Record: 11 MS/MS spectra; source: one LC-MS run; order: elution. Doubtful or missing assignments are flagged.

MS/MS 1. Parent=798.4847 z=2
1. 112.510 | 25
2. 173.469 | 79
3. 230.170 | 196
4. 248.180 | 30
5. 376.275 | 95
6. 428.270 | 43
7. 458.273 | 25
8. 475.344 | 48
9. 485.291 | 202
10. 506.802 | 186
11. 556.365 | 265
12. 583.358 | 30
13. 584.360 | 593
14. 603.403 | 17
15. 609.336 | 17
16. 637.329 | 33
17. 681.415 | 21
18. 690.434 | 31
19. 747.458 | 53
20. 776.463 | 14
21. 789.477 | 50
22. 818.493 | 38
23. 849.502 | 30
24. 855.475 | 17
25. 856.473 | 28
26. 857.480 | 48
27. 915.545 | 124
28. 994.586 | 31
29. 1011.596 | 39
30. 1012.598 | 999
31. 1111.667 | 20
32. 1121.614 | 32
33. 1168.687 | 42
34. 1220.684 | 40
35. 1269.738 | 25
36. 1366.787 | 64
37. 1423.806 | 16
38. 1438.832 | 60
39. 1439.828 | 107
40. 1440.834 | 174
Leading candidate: [+229.1629]-PTGVPPAGSQVK[+229.1629], probable
Ion assignments:
ion	m/z
y1	376.275
y2	475.344
y3	603.403
y4	690.434
y5	747.458
y6	818.493
y7	915.545
y7^2	458.273
y8	1012.598
y8^2	506.802
y9	1111.667
y10	1168.687
y11	1269.738
b2	428.270
b3	485.291
b4	584.360
b5	681.415
b7	849.502
b10	1121.614
b11	1220.684
y8-H2O	994.586
a4	556.365
parent-H2O^2	789.477
intact tag	230.170

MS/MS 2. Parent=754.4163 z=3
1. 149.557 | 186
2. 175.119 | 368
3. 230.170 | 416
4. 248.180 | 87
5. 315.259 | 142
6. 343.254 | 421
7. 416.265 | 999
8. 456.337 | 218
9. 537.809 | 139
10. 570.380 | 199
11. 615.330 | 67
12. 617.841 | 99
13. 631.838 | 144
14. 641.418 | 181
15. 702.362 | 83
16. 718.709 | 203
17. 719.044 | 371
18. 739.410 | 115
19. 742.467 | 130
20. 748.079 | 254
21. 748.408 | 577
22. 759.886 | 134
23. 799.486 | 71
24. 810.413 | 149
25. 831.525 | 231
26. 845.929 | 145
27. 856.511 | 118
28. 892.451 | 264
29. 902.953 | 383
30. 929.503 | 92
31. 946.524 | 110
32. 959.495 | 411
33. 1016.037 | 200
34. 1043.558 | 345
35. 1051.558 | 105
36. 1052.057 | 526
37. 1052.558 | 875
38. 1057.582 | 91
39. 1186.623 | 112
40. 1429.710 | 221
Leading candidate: [+229.1629]-LINATGGSNEQDGK[+229.1629]LER isolated at M+1, secure
Ion assignments:
ion	m/z
y1	175.119
y5	831.525
y5^2	416.265
y7^2	537.809
y12^2	759.886
y13^2	810.413
y14^2	845.929
y15^2	902.953
y16^2	959.495
b1	343.254
b2	456.337
b3	570.380
b4	641.418
b5	742.467
b6	799.486
b7	856.511
b9	1057.582
b10	1186.623
b12	1429.710
b16^2	1043.558
a1	315.259
parent-H2O^3	748.079
parent-NH3^3	748.408
intact tag	230.170

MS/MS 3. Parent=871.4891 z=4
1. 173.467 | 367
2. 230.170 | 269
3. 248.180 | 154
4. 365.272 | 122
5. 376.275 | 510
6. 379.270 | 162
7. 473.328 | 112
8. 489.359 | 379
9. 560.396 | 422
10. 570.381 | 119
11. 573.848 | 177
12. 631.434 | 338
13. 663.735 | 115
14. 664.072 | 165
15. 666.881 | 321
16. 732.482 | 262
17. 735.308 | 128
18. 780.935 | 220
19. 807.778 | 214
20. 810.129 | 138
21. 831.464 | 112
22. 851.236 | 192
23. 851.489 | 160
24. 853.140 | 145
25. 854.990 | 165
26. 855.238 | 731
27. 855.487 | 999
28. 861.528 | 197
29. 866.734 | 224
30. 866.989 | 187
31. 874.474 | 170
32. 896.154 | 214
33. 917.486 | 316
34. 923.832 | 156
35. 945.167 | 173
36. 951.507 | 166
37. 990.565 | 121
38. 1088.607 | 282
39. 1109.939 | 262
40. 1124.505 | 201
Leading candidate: [+229.1629]-GK[+229.1629]IPYEADLDK[+229.1629]VM[+15.9949]AGEAEETAAIK[+229.1629] isolated at M+1, secure
Ion assignments:
ion	m/z
y1	376.275
y2	489.359
y3	560.396
y4	631.434
y5	732.482
y6	861.528
y7	990.565
b3^2	379.270
b6^2	573.848
b8^2	666.881
b10^2	780.935
b16^3	807.778
b17^3	831.464
b18^3	874.474
b19^3	917.486
parent-CH4SO^4	855.238
parent-H2O^4	866.734
intact tag	230.170
parent-CH4SO^4 13C	855.487
parent-H2O^4 13C	866.989

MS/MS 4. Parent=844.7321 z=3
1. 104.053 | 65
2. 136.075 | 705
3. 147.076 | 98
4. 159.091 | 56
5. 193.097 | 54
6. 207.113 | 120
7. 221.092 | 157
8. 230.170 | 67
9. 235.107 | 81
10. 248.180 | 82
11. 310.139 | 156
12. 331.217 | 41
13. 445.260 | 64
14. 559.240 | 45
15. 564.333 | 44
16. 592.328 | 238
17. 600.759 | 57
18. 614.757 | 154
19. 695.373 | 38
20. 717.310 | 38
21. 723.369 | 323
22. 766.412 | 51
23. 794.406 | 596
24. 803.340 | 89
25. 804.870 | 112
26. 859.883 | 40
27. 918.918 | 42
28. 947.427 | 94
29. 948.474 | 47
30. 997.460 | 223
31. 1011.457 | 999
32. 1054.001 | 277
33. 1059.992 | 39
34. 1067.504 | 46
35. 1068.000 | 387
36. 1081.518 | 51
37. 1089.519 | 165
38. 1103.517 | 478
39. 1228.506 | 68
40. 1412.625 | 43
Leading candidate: [+229.1629]-TNFMAPGMEEDRPM[+15.9949]GQIAYGA isolated at M+1, uncertain / [+229.1629]-TNFMAPGM[+15.9949]EEDRPMGQIAYGA isolated at M+1, outside chance
Ion assignments for the first candidate:
ion	m/z
y2	147.076
y3	310.139
b1	331.217
b2	445.260
b3	592.328
b4	723.369
b5	794.406
b7	948.474
b12^2	804.870
a3	564.333
a4	695.373
a5	766.412
Imm-M	104.053
Imm-Y	136.075
intact tag	230.170

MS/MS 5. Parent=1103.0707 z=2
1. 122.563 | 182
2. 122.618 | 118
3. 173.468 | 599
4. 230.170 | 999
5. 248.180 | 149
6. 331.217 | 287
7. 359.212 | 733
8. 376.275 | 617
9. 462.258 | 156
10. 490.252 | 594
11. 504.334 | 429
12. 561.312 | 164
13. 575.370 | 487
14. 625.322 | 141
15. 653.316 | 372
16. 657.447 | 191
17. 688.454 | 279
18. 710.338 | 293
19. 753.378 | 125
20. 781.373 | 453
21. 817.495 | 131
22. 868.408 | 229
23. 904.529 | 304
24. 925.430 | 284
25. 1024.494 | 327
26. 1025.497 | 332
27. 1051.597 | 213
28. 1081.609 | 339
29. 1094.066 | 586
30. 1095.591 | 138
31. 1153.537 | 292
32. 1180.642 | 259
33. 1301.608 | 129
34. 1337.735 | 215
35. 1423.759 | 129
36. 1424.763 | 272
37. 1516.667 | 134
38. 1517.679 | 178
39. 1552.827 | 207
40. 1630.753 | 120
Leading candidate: [+229.1629]-EMYGASGVEFSELAQK[+229.1629] isolated at M+1, secure
Ion assignments:
ion	m/z
y1	376.275
y2	504.334
y3	575.370
y4	688.454
y5	817.495
y6	904.529
y7	1051.597
y8	1180.642
y11	1423.759
b1	359.212
b2	490.252
b3	653.316
b4	710.338
b5	781.373
b6	868.408
b7	925.430
b8	1024.494
b9	1153.537
b12	1516.667
a1	331.217
a2	462.258
a3	625.322
a5	753.378
intact tag	230.170
b8 13C	1025.497
y11 13C	1424.763
b12 13C	1517.679

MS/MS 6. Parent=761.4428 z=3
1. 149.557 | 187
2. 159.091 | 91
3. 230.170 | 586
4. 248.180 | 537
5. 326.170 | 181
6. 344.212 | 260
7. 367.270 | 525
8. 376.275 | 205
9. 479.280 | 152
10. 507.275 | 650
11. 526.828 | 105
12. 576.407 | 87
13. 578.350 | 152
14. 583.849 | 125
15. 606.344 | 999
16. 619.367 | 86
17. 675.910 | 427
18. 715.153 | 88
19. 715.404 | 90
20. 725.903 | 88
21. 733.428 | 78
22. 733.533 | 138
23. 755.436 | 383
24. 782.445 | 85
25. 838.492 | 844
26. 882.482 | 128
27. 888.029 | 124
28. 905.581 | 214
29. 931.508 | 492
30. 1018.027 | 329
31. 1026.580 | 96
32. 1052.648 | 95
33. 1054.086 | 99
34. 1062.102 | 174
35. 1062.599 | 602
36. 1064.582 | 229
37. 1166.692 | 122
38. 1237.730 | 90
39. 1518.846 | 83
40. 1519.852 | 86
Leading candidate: [+229.1629]-NYVPLDLANFGDK[+229.1629]K[+229.1629] isolated at M+1, secure
Ion assignments:
ion	m/z
y1	376.275
y2	733.533
y2^2	367.270
y4	905.581
y5	1052.648
y5^2	526.828
y6	1166.692
y6^2	583.849
y7	1237.730
y7^2	619.367
y8^2	675.910
y9^2	733.428
y11^2	838.492
y12^2	888.029
b1	344.212
b2	507.275
b3	606.344
b6	931.508
b7-H2O	1026.580
a2	479.280
a3	578.350
parent-NH3^3	755.436
PLD internal	326.170
intact tag	230.170

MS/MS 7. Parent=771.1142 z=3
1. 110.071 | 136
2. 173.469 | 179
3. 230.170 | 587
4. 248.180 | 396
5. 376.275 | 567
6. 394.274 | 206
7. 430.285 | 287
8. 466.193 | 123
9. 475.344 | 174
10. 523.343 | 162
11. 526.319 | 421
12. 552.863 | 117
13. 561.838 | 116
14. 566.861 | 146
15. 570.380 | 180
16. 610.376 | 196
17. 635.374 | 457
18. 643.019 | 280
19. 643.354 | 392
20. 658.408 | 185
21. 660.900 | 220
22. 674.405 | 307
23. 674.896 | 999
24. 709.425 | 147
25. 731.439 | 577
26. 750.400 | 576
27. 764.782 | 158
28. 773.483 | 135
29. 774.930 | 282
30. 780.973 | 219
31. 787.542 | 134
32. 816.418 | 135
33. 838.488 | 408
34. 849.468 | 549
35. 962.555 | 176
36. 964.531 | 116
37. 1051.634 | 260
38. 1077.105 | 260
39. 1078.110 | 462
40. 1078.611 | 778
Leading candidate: [+229.1629]-SLK[+229.1629]PTFSEIVDC[+57.0215]VK[+229.1629] isolated at M+1, secure
Ion assignments:
ion	m/z
y1	376.275
y2	475.344
y3	635.374
y4	750.400
y5	849.468
y6	962.555
b2	430.285
b3	787.542
b3^2	394.274
b6^2	566.861
b7^2	610.376
b8^2	674.896
b9^2	731.439
b10^2	780.973
b11^2	838.488
parent-H2O^3	764.782
intact tag	230.170

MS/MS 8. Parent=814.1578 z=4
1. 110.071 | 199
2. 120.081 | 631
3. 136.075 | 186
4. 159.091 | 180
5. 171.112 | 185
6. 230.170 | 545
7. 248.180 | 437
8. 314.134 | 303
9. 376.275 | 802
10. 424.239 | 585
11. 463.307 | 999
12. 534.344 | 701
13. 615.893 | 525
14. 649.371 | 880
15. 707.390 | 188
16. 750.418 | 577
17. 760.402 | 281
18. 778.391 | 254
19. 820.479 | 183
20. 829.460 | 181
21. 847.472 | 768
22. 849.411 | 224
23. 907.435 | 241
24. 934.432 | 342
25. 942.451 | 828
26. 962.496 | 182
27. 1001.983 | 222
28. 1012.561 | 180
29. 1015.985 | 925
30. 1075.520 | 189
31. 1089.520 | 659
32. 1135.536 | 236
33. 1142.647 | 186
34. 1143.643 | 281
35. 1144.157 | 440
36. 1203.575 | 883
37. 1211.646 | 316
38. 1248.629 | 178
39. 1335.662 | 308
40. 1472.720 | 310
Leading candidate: [+229.1629]-YNVGDEVELSHPQGEFFLDPTDASK[+229.1629] isolated at M+1, secure
Ion assignments:
ion	m/z
y1	376.275
y2	463.307
y3	534.344
y4	649.371
y5	750.418
y6	847.472
y6^2	424.239
y7	962.496
b5	778.391
b6	907.435
b8	1135.536
b9	1248.629
b10	1335.662
b11	1472.720
b13^2	849.411
b15^2	942.451
b16^2	1015.985
b17^2	1089.520
b19^2	1203.575
y6-H2O	829.460
DPT internal	314.134
Imm-H	110.071
Imm-F	120.081
Imm-Y	136.075
intact tag	230.170

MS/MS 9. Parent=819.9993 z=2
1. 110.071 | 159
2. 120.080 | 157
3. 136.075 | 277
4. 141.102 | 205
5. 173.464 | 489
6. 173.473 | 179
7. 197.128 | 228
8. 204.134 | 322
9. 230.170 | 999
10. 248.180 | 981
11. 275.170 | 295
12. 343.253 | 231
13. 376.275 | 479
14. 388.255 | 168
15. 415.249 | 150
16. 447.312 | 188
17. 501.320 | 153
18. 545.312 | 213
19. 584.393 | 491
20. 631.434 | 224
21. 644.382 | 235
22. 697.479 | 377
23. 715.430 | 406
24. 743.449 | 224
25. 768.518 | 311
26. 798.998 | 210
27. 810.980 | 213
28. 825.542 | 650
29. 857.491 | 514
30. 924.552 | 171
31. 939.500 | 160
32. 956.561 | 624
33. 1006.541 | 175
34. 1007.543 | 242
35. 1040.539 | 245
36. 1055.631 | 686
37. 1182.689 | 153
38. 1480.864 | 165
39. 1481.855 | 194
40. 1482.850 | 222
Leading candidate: [+229.1629]-ANLSYLDALAK[+229.1629] isolated at M+2, outside chance / [+229.1629]-ILLQARQAAQAAR, outside chance
Ion assignments for the first candidate:
ion	m/z
y1	376.275
y2	447.312
y4	631.434
b2	415.249
b7	1006.541
Imm-Y	136.075
intact tag	230.170
b7 13C	1007.543

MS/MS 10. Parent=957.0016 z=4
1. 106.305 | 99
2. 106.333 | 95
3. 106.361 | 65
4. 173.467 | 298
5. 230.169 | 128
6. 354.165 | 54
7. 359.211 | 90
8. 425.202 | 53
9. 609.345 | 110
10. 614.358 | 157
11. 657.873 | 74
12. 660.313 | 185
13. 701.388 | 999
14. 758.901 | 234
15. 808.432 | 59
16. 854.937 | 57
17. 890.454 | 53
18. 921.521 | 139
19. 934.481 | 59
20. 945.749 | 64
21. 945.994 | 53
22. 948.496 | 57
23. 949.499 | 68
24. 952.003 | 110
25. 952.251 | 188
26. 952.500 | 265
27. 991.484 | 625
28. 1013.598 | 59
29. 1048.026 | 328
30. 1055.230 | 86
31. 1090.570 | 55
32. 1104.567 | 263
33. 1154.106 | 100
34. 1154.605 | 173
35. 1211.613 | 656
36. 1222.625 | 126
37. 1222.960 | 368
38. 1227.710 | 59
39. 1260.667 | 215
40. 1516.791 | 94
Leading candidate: [+229.1629]-ELGTFGNLRPC[+57.0215]SFASDLLVN[+0.9840]SSPLK[+229.1629]PEVC[+57.0215]R isolated at M+2, probable
Ion assignments:
ion	m/z
y5	660.313
y8	1227.710
y8^2	614.358
y10^2	701.388
y11	1516.791
y11^2	758.901
y12^2	808.432
y14^2	921.521
b1	359.211
b7	948.496
b9^2	609.345
b10^2	657.873
b13^2	854.937
b14^2	890.454
b16^2	991.484
b17^2	1048.026
b18^2	1104.567
b19^2	1154.106
b20^2	1211.613
b25^3	1055.230
parent-H2O^4	952.003
parent-NH3^4	952.251
intact tag	230.169
b7 13C	949.499
parent-NH3^4 13C	952.500
b19^2 13C	1154.605

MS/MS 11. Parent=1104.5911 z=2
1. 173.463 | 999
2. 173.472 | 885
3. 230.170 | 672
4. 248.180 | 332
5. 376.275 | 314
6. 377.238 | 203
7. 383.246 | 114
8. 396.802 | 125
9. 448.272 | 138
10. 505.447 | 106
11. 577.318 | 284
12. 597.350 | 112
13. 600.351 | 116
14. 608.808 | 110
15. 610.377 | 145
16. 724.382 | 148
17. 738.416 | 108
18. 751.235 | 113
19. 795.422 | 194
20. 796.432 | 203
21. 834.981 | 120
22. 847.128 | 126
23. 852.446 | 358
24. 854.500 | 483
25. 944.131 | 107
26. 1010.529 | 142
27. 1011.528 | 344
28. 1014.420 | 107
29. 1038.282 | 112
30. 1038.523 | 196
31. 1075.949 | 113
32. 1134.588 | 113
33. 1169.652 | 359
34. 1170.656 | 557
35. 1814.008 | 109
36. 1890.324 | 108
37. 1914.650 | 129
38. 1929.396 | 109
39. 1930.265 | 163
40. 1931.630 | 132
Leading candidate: [+229.1629]-FAEFAGWPFAPFSFK[+229.1629] isolated at M+1, secure
Ion assignments:
ion	m/z
y1	376.275
y3	610.377
y5	854.500
y8	1169.652
b1	377.238
b2	448.272
b3	577.318
b4	724.382
b5	795.422
b6	852.446
b7	1038.523
a7	1010.529
intact tag	230.170
a7 13C	1011.528
y8 13C	1170.656

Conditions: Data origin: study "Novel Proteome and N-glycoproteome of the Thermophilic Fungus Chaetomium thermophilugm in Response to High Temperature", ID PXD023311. Derived from Thermochaetoides thermophila. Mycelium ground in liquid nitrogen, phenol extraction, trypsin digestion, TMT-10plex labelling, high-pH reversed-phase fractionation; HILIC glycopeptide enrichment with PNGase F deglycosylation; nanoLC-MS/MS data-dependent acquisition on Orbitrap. Sample details: strain: CGMCC 3.17990; material: mycelium; medium: CCM medium; time: 3 days growth; temperature: 30, 50 and 55 °C mixed in one TMT set; fraction: 15. The digestion used trypsin. Recorded with HCD fragmentation (instrument: Q Exactive Plus).